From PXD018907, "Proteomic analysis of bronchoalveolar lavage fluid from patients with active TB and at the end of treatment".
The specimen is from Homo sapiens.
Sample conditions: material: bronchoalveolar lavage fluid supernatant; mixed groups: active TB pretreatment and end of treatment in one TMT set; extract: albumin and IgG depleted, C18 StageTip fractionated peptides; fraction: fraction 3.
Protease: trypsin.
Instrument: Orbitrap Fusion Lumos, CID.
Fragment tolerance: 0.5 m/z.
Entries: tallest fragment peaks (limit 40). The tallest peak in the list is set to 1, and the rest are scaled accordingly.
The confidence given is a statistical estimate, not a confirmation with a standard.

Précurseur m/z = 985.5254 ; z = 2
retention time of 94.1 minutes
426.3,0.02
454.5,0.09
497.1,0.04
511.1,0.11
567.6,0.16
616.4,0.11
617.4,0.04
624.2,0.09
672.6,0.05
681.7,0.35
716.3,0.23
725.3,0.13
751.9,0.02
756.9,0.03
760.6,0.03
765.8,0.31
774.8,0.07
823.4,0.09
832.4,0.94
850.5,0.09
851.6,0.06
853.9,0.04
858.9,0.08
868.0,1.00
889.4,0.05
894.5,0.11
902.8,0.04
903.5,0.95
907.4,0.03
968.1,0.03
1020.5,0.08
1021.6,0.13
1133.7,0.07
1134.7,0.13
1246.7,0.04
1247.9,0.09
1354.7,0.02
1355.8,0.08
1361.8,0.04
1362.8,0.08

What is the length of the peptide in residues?
A total of 17 residues.

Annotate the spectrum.
1354.7,y13
756.9,y15^2+ +GT
616.4,b4
850.5,b6 +PH
907.4,b7 +G
1020.5,b8 +I
511.1,b8^2+
1133.7,b9 +I
567.6,b9^2+
1246.7,b10 +L
624.2,b10^2+
1361.8,b11 +D
681.7,b11^2+
497.1,b3-H2O
832.4,b6-H2O
889.4,b7-H2O
617.4,b4 M+1
851.6,b6 M+1

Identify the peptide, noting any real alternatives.
1. (tmt)-EVGTPHGIILDSVDAAF (secure, 99%)

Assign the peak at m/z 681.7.
It is b11^2+ at m/z 681.7: the first 11 residues (EVGTPHGIILD), charge 2+.

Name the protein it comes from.
Hemopexin (HPX, P02790), residues 348 to 364.